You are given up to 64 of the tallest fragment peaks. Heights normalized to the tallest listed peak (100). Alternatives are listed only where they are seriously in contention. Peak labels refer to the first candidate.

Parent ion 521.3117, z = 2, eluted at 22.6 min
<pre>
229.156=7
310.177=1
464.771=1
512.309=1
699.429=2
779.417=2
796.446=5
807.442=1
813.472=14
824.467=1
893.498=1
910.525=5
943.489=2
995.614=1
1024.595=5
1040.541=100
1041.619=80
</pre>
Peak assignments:
229.156 → y2 +PL
699.429 → b6
813.472 → b7 +N
910.525 → b8 +P
796.446 → b7-NH3
893.498 → b8-NH3
512.309 → precursor-H2O^2
1041.619 → precursor
Peptide call: KRAKSQNPL (90%)
Calculated monoisotopic mass: 1040.6091 Da | Explained intensity: 50% | Bond coverage: 3 of 8 | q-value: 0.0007 | Protein: Probable ATP-dependent RNA helicase DDX56 (DDX56, Q9NY93) | Position in protein: 522-530 | Organism: Homo sapiens

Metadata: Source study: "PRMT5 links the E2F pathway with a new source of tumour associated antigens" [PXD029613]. The sample derives from Homo sapiens. Sample details: strain: HCT116; material: colon cancer cells. Note that the peptides were measured with no protease digestion. The peptides were measured on Orbitrap Fusion Lumos.